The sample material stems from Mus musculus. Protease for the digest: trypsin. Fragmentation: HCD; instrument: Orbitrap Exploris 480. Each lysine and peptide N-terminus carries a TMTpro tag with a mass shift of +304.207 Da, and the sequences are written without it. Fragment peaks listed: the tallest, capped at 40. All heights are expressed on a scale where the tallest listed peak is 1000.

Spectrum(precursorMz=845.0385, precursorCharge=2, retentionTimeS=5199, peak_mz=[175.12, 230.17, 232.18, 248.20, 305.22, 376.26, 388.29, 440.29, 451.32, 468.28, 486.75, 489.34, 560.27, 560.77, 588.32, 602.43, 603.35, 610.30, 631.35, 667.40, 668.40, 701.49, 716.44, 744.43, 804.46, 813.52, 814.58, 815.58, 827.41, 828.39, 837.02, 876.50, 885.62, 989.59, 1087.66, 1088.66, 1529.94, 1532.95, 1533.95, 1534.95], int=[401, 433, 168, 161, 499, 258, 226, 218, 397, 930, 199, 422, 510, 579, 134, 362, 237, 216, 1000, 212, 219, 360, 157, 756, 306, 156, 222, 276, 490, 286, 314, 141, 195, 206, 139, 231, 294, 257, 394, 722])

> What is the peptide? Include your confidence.
- ALIVLAHSEK (confidence 0.99)

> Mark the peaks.
y1 (451.32) | y3 (667.40) | y4 (804.46) | y7 (1087.66) | b1 (376.26) | b2 (489.34) | b3 (602.43) | b4 (701.49) | b5 (814.58) | b6 (885.62) | whole tag (305.22)

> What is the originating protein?
NAD(P)H dehydrogenase [quinone] 1 (Nqo1, Q64669), residues 6 to 15.

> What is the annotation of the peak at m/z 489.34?
The peak at m/z 489.34 belongs to b2, i.e. the first 2 residues (AL), charge 1+.

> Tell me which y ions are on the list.
y1, y3, y4 and y7.